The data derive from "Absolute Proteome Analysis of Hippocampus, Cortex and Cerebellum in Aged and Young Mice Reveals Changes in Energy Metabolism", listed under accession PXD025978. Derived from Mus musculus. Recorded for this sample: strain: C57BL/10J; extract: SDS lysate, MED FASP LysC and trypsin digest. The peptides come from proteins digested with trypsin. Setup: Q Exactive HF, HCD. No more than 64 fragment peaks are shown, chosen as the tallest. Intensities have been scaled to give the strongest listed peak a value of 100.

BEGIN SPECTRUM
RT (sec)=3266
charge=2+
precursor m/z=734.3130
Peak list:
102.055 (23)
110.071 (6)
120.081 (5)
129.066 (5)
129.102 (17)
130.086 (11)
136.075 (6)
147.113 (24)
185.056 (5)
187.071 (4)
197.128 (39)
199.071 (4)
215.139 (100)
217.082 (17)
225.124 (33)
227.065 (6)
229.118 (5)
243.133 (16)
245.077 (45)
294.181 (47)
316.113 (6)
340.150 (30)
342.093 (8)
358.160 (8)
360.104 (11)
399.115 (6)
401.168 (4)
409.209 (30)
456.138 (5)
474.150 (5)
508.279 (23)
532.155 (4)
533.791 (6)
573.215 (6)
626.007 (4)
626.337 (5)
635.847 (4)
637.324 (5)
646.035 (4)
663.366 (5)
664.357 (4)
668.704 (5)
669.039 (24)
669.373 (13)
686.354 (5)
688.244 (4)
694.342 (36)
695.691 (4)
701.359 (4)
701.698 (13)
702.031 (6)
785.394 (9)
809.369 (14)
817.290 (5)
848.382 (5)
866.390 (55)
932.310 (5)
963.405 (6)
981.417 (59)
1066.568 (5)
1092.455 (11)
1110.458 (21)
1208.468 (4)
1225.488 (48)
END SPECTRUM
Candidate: ELDEN[Deamidated]GDGEVDFK 99%
PTMs: deamidation on N5
Precursor error: +4.5 ppm
From protein: Protein S100-A1 (S100a1, P56565)
Residues: 61-73
Organism: Mus musculus
Measured neutral mass: 1466.611 Da
Residues the ladder does not order: E1-L2
Interpreted peaks: 147.113 = y1 | 294.181 = y2 | 409.209 = y3 | 508.279 = y4 | 637.324 = y5 | 694.342 = y6 | 809.369 = y7 | 866.390 = y8 | 981.417 = y9 | 1110.458 = y10 | 1225.488 = y11 | 243.133 = b2 | 358.160 = b3 | 129.102 = y1-H2O | 130.086 = y1-NH3 | 848.382 = y8-H2O | 963.405 = y9-H2O | 1092.455 = y10-H2O | 1208.468 = y11-NH3 | 225.124 = b2-H2O | 340.150 = b3-H2O | 102.055 = a1 | 215.139 = a2 | 187.071 = int(GE) | 217.082 = int(DE-CO) | 227.065 = int(DE-H2O) | 229.118 = int(LD) | 245.077 = int(DE) | 342.093 = int(DEN[Deamidated]-H2O) | 360.104 = int(DEN[Deamidated]) | 401.168 = int(DGEV) | 120.081 = imm. F